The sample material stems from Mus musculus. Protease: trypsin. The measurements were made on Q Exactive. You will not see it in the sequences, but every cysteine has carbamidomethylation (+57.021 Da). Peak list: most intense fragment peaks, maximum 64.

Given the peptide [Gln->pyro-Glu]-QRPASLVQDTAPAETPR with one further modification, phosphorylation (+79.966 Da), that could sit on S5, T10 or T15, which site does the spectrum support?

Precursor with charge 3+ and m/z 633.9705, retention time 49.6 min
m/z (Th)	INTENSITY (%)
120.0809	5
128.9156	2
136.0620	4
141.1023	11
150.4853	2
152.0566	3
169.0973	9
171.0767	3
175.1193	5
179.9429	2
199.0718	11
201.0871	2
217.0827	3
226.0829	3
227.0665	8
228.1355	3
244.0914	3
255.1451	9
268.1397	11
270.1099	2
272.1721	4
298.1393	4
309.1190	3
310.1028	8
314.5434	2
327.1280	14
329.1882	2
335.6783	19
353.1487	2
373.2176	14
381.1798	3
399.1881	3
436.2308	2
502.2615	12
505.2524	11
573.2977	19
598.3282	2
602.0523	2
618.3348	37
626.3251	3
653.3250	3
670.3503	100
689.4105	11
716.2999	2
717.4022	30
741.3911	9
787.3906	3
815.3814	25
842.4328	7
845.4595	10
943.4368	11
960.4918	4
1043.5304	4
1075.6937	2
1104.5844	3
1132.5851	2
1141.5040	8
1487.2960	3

On the basis of b7 at 815.3814, y8 at 842.4328 and b8 at 943.4368, the site that fits is S5, not T10. Checked against y5 at 573.2977, y6 at 670.3503 and b7 at 815.3814: S5 fits, no fit for T15. Localized to S5: [Gln->pyro-Glu]-QRPAS[Phospho]LVQDTAPAETPR.

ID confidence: 0.99
Explained peaks:
- y1, 175.1193
- y2, 272.1721
- y3, 373.2176
- y4, 502.2615
- y5, 573.2977
- y6, 670.3503
- y6^2+, 335.6783
- y7, 741.3911
- y8, 842.4328
- b2, 268.1397
- b4, 436.2308
- b6, 716.2999
- b7, 815.3814
- b8, 943.4368
- y2-17, 255.1451
- y6-17, 653.3250
- b5-98, 505.2524
- b6-98, 618.3348
- b7-98, 717.4022
- b7-18^2+, 399.1881
- b8-98, 845.4595
- b9-98, 960.4918
- b10-18, 1141.5040
- b11-98, 1132.5851
- int(PA-28), 141.1023
- int(PA), 169.0973
- int(DT-18), 199.0718
- int(AE), 201.0871
- int(DT), 217.0827
- int(VQ), 228.1355
- int(QD), 244.0914
- int(PAE), 298.1393